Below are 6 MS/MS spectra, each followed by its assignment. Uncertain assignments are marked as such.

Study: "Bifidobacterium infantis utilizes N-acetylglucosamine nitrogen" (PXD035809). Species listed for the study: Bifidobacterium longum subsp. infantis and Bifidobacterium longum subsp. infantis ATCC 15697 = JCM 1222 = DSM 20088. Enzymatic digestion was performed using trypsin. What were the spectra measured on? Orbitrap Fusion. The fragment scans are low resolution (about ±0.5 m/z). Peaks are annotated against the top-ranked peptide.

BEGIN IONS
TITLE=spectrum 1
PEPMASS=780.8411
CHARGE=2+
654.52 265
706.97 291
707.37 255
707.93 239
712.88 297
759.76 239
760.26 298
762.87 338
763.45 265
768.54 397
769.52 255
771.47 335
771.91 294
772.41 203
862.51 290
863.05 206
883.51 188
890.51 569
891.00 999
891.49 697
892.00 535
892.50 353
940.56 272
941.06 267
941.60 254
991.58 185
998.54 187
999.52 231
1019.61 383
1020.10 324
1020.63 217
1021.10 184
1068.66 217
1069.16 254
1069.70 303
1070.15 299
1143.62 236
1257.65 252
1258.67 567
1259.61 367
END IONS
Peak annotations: none made
Candidate peptides: none found

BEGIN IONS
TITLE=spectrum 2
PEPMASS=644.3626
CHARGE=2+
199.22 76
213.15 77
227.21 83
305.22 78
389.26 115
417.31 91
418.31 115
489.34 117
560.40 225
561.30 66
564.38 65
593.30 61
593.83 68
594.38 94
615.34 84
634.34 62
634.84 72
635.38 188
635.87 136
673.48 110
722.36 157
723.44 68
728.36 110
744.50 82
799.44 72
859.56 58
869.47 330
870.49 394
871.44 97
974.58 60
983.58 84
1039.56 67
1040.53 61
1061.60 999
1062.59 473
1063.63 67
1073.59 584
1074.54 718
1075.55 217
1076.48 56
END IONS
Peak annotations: [(305.22, "y3 +TGK"), (418.31, "y4 +L"), (489.34, "y5 +A"), (560.40, "y6 +A"), (673.48, "y7 +I"), (744.50, "y8 +A"), (859.56, "y9 +D"), (974.58, "y10 +D"), (1061.60, "y11 +S"), (227.21, "b2 +LI"), (615.34, "b6"), (728.36, "b7 +I"), (799.44, "b8 +A"), (870.49, "b9 +A"), (983.58, "b10 +L"), (199.22, "a2"), (635.38, "prec-18^2"), (561.30, "y6 13C"), (871.44, "b9 13C"), (1062.59, "y11 13C")]
Candidate peptides:
- LISDDAIAALTGK [very strong]
Molecular formula: C56H98N14O20; Bond coverage: 9 of 12; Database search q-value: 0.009; Order not fixed by the main ion series: T11-K13

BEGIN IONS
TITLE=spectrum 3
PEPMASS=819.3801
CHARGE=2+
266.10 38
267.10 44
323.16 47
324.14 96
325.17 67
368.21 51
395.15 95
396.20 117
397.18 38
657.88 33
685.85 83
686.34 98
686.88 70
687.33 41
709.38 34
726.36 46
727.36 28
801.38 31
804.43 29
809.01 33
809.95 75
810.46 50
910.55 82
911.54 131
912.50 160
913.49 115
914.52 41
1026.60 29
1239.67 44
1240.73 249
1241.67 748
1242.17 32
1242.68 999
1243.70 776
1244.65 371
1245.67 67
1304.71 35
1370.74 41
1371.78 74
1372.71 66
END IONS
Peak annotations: none made
Candidate peptides: no confident match

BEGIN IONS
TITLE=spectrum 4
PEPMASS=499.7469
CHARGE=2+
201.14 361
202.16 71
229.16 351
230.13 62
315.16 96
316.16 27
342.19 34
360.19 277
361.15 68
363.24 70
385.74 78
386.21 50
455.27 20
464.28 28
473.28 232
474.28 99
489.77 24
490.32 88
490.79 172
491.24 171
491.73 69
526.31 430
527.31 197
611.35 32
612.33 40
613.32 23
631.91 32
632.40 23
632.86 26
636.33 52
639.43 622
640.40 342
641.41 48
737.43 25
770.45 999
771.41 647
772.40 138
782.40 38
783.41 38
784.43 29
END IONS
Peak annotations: [(363.24, "y3 +TDK"), (526.31, "y4 +Y"), (639.43, "y5 +I"), (770.45, "y6 +M"), (385.74, "y6^2"), (229.16, "b2 +DL"), (360.19, "b3 +M"), (473.28, "b4 +I"), (636.33, "b5 +Y"), (737.43, "b6 +T"), (342.19, "b3-18"), (455.27, "b4-18"), (201.14, "a2"), (490.79, "prec-18^2"), (361.15, "b3 13C"), (474.28, "b4 13C"), (527.31, "y4 13C"), (640.40, "y5 13C"), (771.41, "y6 13C")]
Candidate peptides:
- DLMIYTDK [strong]
Molecular formula: C44H71N9O15S; Bond coverage: 5 of 7; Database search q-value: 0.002; Order not fixed by the main ion series: D1-L2, D7-K8

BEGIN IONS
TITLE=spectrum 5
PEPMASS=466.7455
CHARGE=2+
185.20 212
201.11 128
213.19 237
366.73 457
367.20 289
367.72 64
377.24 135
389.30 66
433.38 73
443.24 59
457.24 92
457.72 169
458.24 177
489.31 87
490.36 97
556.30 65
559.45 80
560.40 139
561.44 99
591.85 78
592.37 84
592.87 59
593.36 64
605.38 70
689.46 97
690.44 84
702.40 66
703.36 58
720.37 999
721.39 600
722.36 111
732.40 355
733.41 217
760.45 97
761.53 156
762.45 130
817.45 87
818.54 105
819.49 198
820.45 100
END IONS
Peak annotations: [(377.24, "y3 +AMR"), (490.36, "y4 +I"), (605.38, "y5 +D"), (720.37, "y6 +D"), (819.49, "y7 +V"), (213.19, "b2 +IV"), (443.24, "b4 +DD"), (556.30, "b5 +I"), (702.40, "y6-18"), (185.20, "a2"), (457.72, "prec-18^2"), (721.39, "y6 13C"), (820.45, "y7 13C")]
Candidate peptides:
- IVDDIAMR [strong]
Molecular formula: C39H69N11O13S; Bond coverage: 5 of 7; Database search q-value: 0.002; Order not fixed by the main ion series: A6-R8

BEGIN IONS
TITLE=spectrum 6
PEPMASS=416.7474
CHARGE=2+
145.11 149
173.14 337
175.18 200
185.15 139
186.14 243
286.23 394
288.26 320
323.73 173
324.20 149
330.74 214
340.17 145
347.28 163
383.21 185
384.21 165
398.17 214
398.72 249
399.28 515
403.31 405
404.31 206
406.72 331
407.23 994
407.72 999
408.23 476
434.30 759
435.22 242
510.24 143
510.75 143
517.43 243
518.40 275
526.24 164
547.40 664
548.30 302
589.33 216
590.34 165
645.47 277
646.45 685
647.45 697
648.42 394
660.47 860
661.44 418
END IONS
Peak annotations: [(175.18, "y1 +R"), (347.28, "y3 +AT"), (434.30, "y4 +S"), (547.40, "y5 +L"), (660.47, "y6 +L"), (330.74, "y6^2"), (173.14, "b2 +TA"), (286.23, "b3 +L"), (399.28, "b4 +L"), (145.11, "a2"), (407.72, "prec-18^2"), (435.22, "y4 13C"), (548.30, "y5 13C"), (661.44, "y6 13C")]
Candidate peptides:
- TALLSATR [strong]
Molecular formula: C35H65N11O12; Bond coverage: 5 of 7; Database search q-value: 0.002; Order not fixed by the main ion series: T1-A2, A6-T7